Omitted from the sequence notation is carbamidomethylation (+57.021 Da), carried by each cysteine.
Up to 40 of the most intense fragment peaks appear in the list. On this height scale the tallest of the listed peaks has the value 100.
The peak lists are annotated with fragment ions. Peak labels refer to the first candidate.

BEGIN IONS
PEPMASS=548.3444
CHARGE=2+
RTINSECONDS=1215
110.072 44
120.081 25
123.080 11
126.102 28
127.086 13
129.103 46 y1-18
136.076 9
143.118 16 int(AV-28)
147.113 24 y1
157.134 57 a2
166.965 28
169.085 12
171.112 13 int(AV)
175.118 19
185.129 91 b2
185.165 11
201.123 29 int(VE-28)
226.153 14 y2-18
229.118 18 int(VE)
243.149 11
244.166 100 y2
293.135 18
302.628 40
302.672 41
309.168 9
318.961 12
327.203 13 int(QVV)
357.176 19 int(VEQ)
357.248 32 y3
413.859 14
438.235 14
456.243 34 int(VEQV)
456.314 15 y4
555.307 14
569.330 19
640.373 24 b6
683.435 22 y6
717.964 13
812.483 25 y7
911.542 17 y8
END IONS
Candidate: LAVEQVVIPK
Certainty: 99%
Close rivals: none
PTMs: none
Precursor mass error: +3.9 ppm
Cleavages seen: 7 of 9
Protein: AAA+ ATPase domain-containing protein (LOC100833866, A0A2K2DQF5)
Species: Brachypodium distachyon
Residues the ladder does not order: L1-A2, Q5-V6

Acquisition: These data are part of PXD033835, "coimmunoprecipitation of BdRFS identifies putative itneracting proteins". The sample comes from Brachypodium distachyon. Sample details: material: leaf; health: healthy; extract: co-immunoprecipitation eluate, in-gel trypsin digest. Proteins were proteolysed with trypsin. Spectra from Q Exactive HF, fragmentation method HCD.